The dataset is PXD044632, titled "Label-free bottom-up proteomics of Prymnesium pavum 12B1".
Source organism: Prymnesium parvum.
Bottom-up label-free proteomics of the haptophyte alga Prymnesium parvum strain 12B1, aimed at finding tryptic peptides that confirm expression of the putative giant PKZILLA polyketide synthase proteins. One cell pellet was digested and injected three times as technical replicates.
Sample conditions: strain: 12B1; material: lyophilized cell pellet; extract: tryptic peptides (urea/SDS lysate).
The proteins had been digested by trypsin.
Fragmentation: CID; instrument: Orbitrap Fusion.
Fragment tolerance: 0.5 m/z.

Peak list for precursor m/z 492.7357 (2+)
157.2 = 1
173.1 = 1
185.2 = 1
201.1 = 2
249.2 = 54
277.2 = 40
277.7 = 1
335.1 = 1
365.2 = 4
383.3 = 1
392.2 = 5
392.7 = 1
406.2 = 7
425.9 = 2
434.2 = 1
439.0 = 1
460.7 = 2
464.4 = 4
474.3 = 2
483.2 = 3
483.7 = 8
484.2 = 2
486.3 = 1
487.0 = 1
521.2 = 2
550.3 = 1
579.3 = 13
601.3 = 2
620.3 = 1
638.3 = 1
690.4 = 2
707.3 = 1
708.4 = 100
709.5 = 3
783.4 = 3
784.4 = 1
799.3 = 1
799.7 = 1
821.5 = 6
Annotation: y3+ = 365.2, y4+ = 464.4, y5+ = 579.3, y6+ = 708.4, y7+ = 821.5, b2+ = 277.2, b3+ = 406.2, b4+ = 521.2, y6-H2O+ = 690.4, a2+ = 249.2, prec-H2O++ = 483.7, y6+ M+1 = 709.5
Hits:
1. YLEDVM[Oxidation]AK	near certain, 99%
Elemental formula: C43H69N9O15S
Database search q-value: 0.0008
Protein match: 60S ribosomal protein L17 (AB1Y20_017522, A0AB34JNP1)
Protein's organism: Prymnesium parvum